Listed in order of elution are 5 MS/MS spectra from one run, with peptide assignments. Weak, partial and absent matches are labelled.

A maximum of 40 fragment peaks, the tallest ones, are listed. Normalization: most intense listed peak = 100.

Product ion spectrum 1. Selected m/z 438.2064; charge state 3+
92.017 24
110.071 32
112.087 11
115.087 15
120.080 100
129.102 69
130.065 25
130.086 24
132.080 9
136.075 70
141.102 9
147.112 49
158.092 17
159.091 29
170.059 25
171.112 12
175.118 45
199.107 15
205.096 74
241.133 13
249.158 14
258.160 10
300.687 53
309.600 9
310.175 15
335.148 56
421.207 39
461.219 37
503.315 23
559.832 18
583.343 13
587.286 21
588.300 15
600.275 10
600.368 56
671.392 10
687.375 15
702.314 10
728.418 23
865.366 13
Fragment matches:
  112.087 Imm-R-NH3
  120.080 Imm-F
  136.075 Imm-Y
  158.092 y1-NH3
  175.118 y1
  249.158 a2
  335.148 y2
  461.219 y7++
  600.275 y9++
Best match: IYDARPFDC[Carbamidomethyl]R
Estimated probability: 75%
Precursor neutral mass: 1311.597 Da

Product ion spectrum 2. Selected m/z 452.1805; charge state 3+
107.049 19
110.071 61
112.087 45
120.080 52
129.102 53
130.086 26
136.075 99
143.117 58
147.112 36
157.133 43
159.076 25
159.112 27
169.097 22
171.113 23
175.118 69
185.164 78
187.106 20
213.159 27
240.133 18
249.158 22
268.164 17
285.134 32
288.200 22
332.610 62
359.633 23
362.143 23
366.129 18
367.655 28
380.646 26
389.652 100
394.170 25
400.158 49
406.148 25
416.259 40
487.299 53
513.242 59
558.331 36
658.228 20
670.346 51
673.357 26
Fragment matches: none made
Best match: unknown
Precursor neutral mass: 1353.520 Da

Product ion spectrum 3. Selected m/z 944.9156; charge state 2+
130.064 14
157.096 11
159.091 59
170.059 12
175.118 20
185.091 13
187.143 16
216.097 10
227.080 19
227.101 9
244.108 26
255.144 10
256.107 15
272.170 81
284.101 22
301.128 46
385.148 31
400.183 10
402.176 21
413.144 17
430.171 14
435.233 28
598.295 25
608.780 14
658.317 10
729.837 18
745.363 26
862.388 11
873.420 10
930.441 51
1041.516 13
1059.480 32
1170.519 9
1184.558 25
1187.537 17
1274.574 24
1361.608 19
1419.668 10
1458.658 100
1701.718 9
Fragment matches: none made
Best match: unidentified
Precursor neutral mass: 1887.817 Da
Some peaks fit a peptide that may have been co-isolated: WGGEPSSQEGQFYYPR, charge 2, m/z 944.41; its peaks: y1 175.118, b2 244.108, y2 272.170, b3 301.128, b4 430.171, y3 435.233, y4 598.295, y5 745.363, y6 873.420, y7 930.441, y10 1274.574, y11 1361.608, y12 1458.658

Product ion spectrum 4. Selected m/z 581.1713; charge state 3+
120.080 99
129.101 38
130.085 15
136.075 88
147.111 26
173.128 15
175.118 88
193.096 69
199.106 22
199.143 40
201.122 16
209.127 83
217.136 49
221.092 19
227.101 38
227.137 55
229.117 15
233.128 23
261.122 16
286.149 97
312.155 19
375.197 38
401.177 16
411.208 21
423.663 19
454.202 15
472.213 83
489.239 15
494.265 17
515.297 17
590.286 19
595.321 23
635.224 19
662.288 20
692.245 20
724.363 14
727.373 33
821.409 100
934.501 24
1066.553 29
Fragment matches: none made
Best match: no confident match
Precursor neutral mass: 1740.492 Da

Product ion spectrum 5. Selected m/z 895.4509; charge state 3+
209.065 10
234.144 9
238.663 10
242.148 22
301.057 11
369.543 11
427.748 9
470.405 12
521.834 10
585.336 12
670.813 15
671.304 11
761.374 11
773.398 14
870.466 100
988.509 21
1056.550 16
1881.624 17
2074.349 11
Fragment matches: none made
Best match: no confident match
Precursor neutral mass: 2683.331 Da

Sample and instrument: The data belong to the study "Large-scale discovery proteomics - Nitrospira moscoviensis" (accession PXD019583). Source species: Nitrospira moscoviensis. Sample details: run type: fraction series; strain: M-1; genome: NZ_CP011801.1; material: cells; medium: NOB mineral salts medium with nitrite; setting: membrane bioreactor, steady state; extract: soluble protein fraction, high pH reversed-phase fractionated; fraction: high pH fraction 4. For digestion, trypsin was used. The spectra were recorded on Q Exactive.